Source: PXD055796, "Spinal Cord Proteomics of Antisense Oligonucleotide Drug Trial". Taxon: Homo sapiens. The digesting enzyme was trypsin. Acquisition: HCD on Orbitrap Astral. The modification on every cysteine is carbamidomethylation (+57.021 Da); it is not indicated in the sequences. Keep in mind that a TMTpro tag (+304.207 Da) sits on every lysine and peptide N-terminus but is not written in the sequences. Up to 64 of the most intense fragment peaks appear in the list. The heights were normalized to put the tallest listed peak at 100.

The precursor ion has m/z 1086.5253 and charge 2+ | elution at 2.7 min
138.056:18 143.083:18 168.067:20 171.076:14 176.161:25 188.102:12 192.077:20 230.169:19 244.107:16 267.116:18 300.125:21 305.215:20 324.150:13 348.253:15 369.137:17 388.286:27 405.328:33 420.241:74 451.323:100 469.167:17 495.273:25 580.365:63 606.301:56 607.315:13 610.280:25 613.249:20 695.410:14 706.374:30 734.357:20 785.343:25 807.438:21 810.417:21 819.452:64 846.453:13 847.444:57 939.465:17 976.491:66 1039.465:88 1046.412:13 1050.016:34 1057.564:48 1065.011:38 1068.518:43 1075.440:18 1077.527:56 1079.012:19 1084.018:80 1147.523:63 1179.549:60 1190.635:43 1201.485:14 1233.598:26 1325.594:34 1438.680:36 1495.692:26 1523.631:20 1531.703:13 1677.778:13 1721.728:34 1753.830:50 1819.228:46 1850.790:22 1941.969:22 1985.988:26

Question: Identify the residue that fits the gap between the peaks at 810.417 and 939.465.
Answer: Observed 129.048, residue mass 129.043, matched to glutamate (E).

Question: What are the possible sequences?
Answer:
  DGEQIEQEEDDEK	99%

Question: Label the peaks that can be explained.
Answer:
451.323 y1
580.365 y2
810.417 y4
939.465 y5
1068.518 y6
1325.594 y8
1438.680 y9
420.241 b1
606.301 b3
734.357 b4
847.444 b5
976.491 b6
1233.598 b8
1721.728 b12
1179.549 y7-NH3
1677.778 y11-H2O
706.374 a4
819.452 a5
1077.527 precursor-H2O²⁺
305.215 whole tag

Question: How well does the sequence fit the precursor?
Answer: Theoretical m/z 1086.5254; mass error -0.1 ppm.

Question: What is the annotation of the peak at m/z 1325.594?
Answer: The ion y8 gives the peak at m/z 1325.594; it corresponds to the last 8 residues (EQEEDDEK), charge 1+.